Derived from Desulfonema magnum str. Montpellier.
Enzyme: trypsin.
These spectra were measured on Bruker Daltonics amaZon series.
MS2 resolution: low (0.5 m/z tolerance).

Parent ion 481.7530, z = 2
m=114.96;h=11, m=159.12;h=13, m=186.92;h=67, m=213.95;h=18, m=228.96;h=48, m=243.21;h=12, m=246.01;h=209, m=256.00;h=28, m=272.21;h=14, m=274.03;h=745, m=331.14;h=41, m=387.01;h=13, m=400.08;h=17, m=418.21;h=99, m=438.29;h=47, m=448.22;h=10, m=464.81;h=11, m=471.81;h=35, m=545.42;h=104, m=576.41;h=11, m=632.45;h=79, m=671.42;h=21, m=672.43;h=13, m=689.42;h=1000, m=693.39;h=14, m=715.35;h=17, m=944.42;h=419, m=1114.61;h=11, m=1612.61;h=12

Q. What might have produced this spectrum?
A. SWGSPTVTK - very strong, 99%

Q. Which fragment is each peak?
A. imm. W (159.12) | a2 (246.01) | b2-H2O (256.00) | b2 (274.03) | b3 (331.14) | b4 (418.21) | y8++ (438.29) | y5 (545.42) | y6 (632.45) | y7-H2O (671.42) | y7 (689.42) | b7 (715.35)

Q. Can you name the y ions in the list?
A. y5, y6, y7 and y8.

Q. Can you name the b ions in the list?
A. b2, b3, b4 and b7.

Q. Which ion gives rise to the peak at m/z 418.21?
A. Assignment for m/z 418.21: b4, i.e. the first 4 residues (SWGS), charge 1+.